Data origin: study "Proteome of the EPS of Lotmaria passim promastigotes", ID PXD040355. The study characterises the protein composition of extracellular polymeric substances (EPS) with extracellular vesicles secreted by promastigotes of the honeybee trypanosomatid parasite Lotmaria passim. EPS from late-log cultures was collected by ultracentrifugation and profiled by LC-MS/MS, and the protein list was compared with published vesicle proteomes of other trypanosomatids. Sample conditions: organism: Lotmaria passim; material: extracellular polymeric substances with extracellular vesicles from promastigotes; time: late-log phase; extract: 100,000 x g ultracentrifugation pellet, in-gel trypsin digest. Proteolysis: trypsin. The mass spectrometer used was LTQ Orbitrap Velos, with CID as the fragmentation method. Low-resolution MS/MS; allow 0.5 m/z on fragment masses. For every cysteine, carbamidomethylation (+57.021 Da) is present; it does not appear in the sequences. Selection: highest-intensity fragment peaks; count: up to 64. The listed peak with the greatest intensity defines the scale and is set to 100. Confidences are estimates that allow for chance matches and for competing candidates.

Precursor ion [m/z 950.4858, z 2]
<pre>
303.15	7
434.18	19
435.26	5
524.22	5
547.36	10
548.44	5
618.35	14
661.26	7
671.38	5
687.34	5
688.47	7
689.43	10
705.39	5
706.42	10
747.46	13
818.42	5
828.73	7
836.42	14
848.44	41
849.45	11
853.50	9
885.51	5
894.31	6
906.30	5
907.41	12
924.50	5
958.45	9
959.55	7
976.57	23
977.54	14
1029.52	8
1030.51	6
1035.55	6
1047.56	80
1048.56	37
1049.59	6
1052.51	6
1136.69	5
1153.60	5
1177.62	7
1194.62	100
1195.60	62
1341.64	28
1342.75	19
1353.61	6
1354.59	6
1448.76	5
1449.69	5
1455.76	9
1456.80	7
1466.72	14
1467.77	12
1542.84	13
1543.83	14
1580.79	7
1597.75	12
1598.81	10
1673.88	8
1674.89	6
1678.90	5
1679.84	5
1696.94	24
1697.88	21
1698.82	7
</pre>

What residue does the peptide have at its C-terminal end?
K (lysine).

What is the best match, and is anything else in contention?
ILMSNFFAQTEALMVGK [near certain]

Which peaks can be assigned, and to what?
303.15 -> y3, 434.18 -> y4, 547.36 -> y5, 618.35 -> y6, 747.46 -> y7, 848.44 -> y8, 976.57 -> y9, 1047.56 -> y10, 524.22 -> y10++, 1194.62 -> y11, 1341.64 -> y12, 671.38 -> y12++, 1455.76 -> y13, 1542.84 -> y14, 1673.88 -> y15, 706.42 -> b6, 853.50 -> b7, 924.50 -> b8, 1052.51 -> b9, 1153.60 -> b10, 1353.61 -> b12, 1466.72 -> b13, 1597.75 -> b14, 1696.94 -> b15, 958.45 -> y9-H2O, 1029.52 -> y10-H2O, 1177.62 -> y11-NH3, 688.47 -> b6-H2O, 689.43 -> b6-NH3, 836.42 -> b7-NH3, 907.41 -> b8-NH3, 1035.55 -> b9-NH3, 1136.69 -> b10-NH3, 1448.76 -> b13-H2O, 1449.69 -> b13-NH3, 1580.79 -> b14-NH3, 1678.90 -> b15-H2O, 435.26 -> y4 isotope, 548.44 -> y5 isotope, 849.45 -> y8 isotope, 977.54 -> y9 isotope, 1048.56 -> y10 isotope, 1195.60 -> y11 isotope, 1342.75 -> y12 isotope, 1354.59 -> b12 isotope, 1456.80 -> y13 isotope, 1467.77 -> b13 isotope, 1543.83 -> y14 isotope, 1598.81 -> b14 isotope, 1674.89 -> y15 isotope, 1697.88 -> b15 isotope

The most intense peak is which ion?
m/z 1194.62, ion y11, the last 11 residues (FAQTEALMVGK), charge 1+.

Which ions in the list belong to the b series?
b6, b7, b8, b9, b10, b12, b13, b14 and b15.